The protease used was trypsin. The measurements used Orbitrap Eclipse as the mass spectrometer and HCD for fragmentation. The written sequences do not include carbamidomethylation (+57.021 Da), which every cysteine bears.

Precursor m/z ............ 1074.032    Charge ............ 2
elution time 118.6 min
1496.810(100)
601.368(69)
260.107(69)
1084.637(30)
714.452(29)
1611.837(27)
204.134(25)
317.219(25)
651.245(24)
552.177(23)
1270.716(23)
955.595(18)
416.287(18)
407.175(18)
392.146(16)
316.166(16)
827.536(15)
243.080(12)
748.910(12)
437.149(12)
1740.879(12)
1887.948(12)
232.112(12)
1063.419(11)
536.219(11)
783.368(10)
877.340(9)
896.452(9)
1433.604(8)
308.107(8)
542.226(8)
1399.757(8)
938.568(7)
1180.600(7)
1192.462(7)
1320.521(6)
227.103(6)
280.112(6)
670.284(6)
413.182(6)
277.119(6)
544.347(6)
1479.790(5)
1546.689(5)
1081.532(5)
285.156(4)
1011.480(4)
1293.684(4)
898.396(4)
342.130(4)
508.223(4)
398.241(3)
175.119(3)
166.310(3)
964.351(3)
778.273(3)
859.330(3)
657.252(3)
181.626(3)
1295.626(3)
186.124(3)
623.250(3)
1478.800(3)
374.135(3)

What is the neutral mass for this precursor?
By the relation M = (m/z − 1.00728) × 2, M is 2146.049 Da.

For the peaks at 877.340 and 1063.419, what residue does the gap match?
Subtraction gives 186.079, which matches the residue mass of tryptophan (W) (186.079).

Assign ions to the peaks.
186.124 → y2-H2O
204.134 → y2
227.103 → int(PE)
232.112 → a2
260.107 → b2
277.119 → int(FE)
280.112 → int(CF-CO)
285.156 → int(GQV)
308.107 → int(CF)
317.219 → y3
342.130 → int(EDP)
374.135 → int(FED-H2O)
392.146 → int(FED)
398.241 → int(IGQV)
407.175 → b3
413.182 → int(PEW)
416.287 → y4
437.149 → int(CFE)
508.223 → a4
536.219 → b4
542.226 → int(PEWE)
544.347 → y5
552.177 → int(CFED)
601.368 → y6
623.250 → a5
651.245 → b5
670.284 → int(PEWEQ)
714.452 → y7
748.910 → y13^2
783.368 → int(PEWEQL)
827.536 → y8
859.330 → b7-H2O
877.340 → b7
938.568 → y9-NH3
955.595 → y9
1063.419 → b8
1084.637 → y10
1192.462 → b9
1270.716 → y11
1320.521 → b10
1399.757 → y12
1433.604 → b11
1478.800 → y13-H2O
1479.790 → y13-NH3
1496.810 → y13
1546.689 → b12
1611.837 → y14
1740.879 → y15
1887.948 → y16

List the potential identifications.
VCFEDPEWEQLIGQVLGK (99%)